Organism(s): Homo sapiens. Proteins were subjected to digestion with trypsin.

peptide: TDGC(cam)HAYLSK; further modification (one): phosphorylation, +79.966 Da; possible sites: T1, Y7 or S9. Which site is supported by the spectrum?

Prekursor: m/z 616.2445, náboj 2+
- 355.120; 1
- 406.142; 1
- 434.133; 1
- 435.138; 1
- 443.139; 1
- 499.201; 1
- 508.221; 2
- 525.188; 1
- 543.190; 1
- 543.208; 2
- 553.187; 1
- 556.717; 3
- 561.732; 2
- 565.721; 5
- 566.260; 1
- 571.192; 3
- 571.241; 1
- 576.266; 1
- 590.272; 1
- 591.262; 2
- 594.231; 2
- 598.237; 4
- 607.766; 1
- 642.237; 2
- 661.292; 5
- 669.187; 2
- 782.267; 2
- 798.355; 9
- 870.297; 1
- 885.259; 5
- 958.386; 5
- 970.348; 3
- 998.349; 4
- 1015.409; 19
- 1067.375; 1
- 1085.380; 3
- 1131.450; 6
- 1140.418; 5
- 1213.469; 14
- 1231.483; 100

Modification at Y7 explains b7++ at 443.139, b7+ at 885.259 and b8+ at 998.349; modification at S9 does not. Ion(s) y9++ at 565.721, y6+ at 798.355 and y8+ at 1015.409: match for Y7, no match for T1. The modification is on Y7: TDGC(cam)HAY(ph)LSK.

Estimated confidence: secure
Labelled peaks: 661.292 = y5+; 798.355 = y6+; 958.386 = y7+; 1015.409 = y8+; 565.721 = y9++; 434.133 = b4+; 571.192 = b5+; 642.237 = b6+; 885.259 = b7+; 443.139 = b7++; 998.349 = b8+; 1085.380 = b9+; 543.190 = b9++; 499.201 = y8-H2O++; 556.717 = y9-H2O++; 553.187 = b5-H2O+; 1067.375 = b9-H2O+; 406.142 = a4+; 970.348 = a8+; 1231.483 = precursor+; 355.120 = internal GC(cam)H